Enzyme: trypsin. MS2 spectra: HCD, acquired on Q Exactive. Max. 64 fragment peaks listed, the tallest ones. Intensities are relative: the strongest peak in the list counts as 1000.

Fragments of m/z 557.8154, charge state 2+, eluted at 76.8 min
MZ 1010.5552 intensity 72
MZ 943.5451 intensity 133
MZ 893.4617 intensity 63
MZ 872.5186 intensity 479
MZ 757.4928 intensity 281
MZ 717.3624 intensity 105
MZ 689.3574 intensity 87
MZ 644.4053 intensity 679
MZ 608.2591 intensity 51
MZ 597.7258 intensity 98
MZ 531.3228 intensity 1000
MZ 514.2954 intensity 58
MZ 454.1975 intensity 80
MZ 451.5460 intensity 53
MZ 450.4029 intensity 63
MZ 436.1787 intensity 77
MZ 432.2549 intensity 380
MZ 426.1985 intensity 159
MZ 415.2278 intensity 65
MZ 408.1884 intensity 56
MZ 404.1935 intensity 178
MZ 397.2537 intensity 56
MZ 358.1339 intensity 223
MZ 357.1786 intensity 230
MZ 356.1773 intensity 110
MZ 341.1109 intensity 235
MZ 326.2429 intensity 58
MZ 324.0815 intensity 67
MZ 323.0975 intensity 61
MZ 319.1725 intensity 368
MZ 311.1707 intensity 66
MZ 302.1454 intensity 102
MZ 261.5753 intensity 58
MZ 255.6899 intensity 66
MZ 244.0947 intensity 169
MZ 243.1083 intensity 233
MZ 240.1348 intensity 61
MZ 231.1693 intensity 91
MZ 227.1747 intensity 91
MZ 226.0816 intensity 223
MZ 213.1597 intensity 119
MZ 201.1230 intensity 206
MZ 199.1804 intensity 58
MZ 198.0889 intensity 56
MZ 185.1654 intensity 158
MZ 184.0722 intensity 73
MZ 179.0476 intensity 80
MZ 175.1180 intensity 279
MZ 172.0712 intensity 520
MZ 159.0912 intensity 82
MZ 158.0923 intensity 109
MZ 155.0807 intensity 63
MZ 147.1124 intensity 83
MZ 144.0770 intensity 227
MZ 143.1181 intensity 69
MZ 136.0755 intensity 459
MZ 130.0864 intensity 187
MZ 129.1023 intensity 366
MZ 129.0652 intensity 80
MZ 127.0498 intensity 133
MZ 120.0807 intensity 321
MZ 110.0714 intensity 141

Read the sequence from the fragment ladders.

The precursor at m/z 557.8154, charge 2+, has a neutral mass of 1113.616 Da.

Take water plus a proton (19.018) as the start and read the y series from the C-terminus:
y1 175.1180: +156.1002 = R
y3 319.1725: +144.0545 = a gap (could be G + S, in either order)
y4 432.2549: +113.0824 = L/I
y5 531.3228: +99.0679 = V
y6 644.4053: +113.0825 = L/I
y7 757.4928: +113.0875 = L/I
y8 872.5186: +115.0258 = D
y9 943.5451: +71.0265 = A
MH+ - last y ion: 171.08 = a gap (could be G + N, in either order)

b series | from N-terminus | start H+ (1.007):
b2 172.0712: +171.0639 = a gap (could be G + N, in either order)
b3 243.1083: +71.0371 = A
b4 358.1339: +115.0256 = D

These steps get as far as [171.0639 Da]ADLLVL[144.0545 Da]R, leaving the gaps open. Any L could be I.

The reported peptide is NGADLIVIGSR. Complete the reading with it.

The gap of 171.0639 is NG, calculated 171.064.
The gap of 144.0545 is GS, calculated 144.053.
Whole peptide: calculated 1113.614 Da, measured 1113.616.

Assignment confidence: 0.99
Interpreted peaks:
- GA internal, 129.0652
- a2, 144.0770
- y1-NH3, 158.0923
- b2, 172.0712
- y1, 175.1180
- IV-CO internal, 185.1654
- LI-CO internal, 199.1804
- IV internal, 213.1597
- b3-NH3, 226.0816
- LI internal, 227.1747
- b3, 243.1083
- y3-NH3, 302.1454
- y3, 319.1725
- LIV internal, 326.2429
- b4-NH3, 341.1109
- GADL internal, 357.1786
- b4, 358.1339
- y4-NH3, 415.2278
- y4, 432.2549
- b5-NH3, 454.1975
- y5-NH3, 514.2954
- y5, 531.3228
- y6, 644.4053
- y7, 757.4928
- y8, 872.5186
- y9, 943.5451